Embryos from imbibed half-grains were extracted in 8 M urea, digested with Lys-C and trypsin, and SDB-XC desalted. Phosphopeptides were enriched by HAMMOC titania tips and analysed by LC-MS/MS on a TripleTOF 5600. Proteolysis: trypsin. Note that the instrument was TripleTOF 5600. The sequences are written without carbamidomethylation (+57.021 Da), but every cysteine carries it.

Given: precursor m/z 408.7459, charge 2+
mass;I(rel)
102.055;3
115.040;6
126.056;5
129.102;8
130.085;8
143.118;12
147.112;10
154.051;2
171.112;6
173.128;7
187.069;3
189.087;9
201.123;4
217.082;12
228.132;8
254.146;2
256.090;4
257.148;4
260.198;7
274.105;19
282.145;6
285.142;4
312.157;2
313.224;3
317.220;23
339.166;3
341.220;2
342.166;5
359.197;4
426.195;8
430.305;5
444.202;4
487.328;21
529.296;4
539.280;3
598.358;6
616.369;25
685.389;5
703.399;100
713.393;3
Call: ISEGLGLK (confidence 0.99)
Modified residues: none
Error: +2.4 ppm
What each peak is: E immonium (102.055), y1-H2O (129.102), y1-NH3 (130.085), int. GL-CO (143.118), y1 (147.112), int. GL (171.112), a2 (173.128), int. SE-CO (189.087), b2 (201.123), int. SE (217.082), y2 (260.198), int. SEG (274.105), b3-H2O (312.157), y3 (317.220), int. GLGL (341.220), y4 (430.305), y5 (487.328), b6-H2O (539.280), y6-H2O (598.358), y6 (616.369), y7-H2O (685.389), y7 (703.399)